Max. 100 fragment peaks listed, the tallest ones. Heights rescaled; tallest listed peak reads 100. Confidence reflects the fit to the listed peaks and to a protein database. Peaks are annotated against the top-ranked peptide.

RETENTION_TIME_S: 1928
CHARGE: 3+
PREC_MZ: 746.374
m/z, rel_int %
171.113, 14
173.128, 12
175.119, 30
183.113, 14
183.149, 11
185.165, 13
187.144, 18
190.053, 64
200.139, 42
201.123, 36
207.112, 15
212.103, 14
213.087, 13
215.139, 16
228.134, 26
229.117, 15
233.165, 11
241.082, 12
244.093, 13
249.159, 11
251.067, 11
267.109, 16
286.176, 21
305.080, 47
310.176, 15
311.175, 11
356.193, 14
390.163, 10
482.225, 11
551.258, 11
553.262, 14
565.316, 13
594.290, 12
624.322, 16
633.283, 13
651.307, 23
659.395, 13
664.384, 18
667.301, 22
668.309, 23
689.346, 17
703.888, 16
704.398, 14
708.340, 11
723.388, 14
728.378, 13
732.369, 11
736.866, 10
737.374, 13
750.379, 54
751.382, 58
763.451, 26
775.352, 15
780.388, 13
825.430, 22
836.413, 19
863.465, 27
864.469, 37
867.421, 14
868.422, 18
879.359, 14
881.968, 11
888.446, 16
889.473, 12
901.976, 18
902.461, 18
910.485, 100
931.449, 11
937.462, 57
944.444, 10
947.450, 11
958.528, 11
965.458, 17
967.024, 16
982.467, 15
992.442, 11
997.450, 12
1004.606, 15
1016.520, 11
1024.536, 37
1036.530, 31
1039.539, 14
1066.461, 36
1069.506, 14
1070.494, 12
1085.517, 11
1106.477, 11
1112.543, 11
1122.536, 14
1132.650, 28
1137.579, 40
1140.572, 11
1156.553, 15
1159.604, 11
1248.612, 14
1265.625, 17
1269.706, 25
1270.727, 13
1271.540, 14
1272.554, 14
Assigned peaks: y15++ 910.485; b1 190.053; b2 305.080; y17++ 1024.536; y1 175.119; y9 1132.650; y6 763.451; y10 1269.706; y13++ 825.430; y5 664.384; y15-NH3++ 901.976; y11++ 703.888; y16++ 967.024; y4 565.316; b2-CH4SO 241.082; y14++ 881.968
Best candidate: (ac)-M(ox)DIGLNEHHQQIVVNYLR
Estimated confidence: confident
Formula: C97H153N29O30S
Calculated monoisotopic mass: 2236.1059 Da
Matched intensity: 25%
Bonds covered: 12 of 17
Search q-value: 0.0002
Probable co-eluting peptide: NLQTVTFDNLAEK (2+, m/z 746.89): b2 228.134; b3 356.193; y6 689.346; y7 836.413; y8 937.462; y9 1036.530; y10 1137.579

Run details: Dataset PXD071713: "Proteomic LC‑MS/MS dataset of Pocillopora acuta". Organism(s): Pocillopora acuta. Recorded for this sample: material: whole larvae (pool of 10); time: stage 4 settler. Peptides were generated by digestion with trypsin. Measured on Q Exactive HF (HCD).